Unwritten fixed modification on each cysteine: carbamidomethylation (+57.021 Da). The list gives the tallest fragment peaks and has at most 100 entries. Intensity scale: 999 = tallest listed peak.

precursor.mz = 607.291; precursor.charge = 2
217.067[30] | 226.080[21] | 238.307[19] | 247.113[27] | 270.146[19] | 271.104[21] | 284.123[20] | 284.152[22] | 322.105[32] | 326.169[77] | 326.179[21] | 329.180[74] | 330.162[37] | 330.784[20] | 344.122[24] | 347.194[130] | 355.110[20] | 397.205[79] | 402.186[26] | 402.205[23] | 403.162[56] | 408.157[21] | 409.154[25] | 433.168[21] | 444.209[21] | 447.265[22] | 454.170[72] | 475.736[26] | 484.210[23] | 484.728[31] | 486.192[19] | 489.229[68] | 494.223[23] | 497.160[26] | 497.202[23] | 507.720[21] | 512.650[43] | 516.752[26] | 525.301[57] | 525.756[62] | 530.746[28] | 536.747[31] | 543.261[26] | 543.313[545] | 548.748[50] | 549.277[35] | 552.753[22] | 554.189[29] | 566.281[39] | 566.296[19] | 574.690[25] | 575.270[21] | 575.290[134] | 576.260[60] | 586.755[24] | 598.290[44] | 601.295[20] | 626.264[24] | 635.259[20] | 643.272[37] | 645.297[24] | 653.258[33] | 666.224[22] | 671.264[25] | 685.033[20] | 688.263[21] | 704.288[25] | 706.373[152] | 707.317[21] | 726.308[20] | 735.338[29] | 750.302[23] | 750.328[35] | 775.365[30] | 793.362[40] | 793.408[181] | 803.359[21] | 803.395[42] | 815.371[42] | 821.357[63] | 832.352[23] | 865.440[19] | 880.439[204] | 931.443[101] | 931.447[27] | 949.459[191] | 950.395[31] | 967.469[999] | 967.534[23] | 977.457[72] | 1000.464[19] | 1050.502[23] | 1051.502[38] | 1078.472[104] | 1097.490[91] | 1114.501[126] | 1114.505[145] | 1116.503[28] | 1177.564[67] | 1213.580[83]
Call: VM[+15.9949]SSSYPVEAK (99%)
Modified residues: oxidation on M2 | Calculated monoisotopic mass: 1212.5696 Da | Share of listed intensity explained: 62% | Backbone bonds with an ion: 7 of 10 | Species: Bos taurus | Precursor neutral mass: 1212.567 Da
Ions assigned: 967.469 (y(9)) | 543.313 (y(5)) | 880.439 (y(8)) | 949.459 (y(9)-H2O) | 793.408 (y(7)) | 706.373 (y(6)) | 1114.505 (y(10)) | 575.290 (parent-CH4SO++) | 347.194 (y(3)) | 1097.490 (y(10)-NH3) | 1213.580 (parent) | 397.205 (y(7)++) | 326.169 (internal PVE) | 329.180 (y(3)-H2O) | 489.229 (internal YPVE) | 525.301 (y(5)-H2O) | 403.162 (b(4)-H2O) | 548.748 (y(10)-H2O++) | 598.290 (parent-H2O++) | 803.395 (b(8)-CH4SO) | 643.272 (a(6)) | 330.162 (y(3)-NH3) | 653.258 (b(6)-H2O) | 322.105 (internal M[+15.9949]SS) | 247.113 (b(2)) | 671.264 (b(6)) | 750.302 (b(7)-H2O) | 1050.502 (y(10)-CH4SO) | 444.209 (b(5)-CH4SO) | 270.146 (b(3)-CH4SO)

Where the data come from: The sample under study is from Bos taurus. Conditions of this sample: material: pool of 4 embryos; time: 8-12 cell stage. Proteins were cut into peptides with trypsin. Which instrument? timsTOF.